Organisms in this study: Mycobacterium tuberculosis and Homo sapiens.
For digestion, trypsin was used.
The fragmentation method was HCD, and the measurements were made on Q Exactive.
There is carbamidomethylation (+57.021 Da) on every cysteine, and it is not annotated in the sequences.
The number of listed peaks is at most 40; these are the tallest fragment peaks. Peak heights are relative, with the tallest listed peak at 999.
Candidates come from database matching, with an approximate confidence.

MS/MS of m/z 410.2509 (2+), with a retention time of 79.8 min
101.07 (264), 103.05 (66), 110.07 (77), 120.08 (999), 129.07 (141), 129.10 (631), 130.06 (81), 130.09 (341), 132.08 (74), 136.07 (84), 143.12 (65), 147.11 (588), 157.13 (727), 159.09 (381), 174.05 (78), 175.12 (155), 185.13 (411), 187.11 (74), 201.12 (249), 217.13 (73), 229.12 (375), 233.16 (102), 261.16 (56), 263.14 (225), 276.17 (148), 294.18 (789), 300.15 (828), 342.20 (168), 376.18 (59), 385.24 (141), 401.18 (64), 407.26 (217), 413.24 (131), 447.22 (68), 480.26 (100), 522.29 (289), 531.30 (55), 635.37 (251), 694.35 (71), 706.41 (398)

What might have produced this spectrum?
  IAIDLFK (0.99)

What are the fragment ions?
  120.08 F immonium
  300.15 internal AID
  294.18 y2
  157.13 a2
  129.10 y1-H2O
  147.11 y1
  185.13 b2
  706.41 y6
  229.12 internal ID
  130.09 y1-NH3
  522.29 y4
  635.37 y5
  201.12 internal ID-CO
  407.26 y3
  342.20 internal IDL
  276.17 y2-H2O
  385.24 a4
  413.24 b4
  233.16 internal LF-CO
  376.18 internal DLF
  261.16 internal LF

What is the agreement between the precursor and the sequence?
m/z calculated: 410.2524. Resulting error: -3.6 ppm.

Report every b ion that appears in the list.
b2 and b4.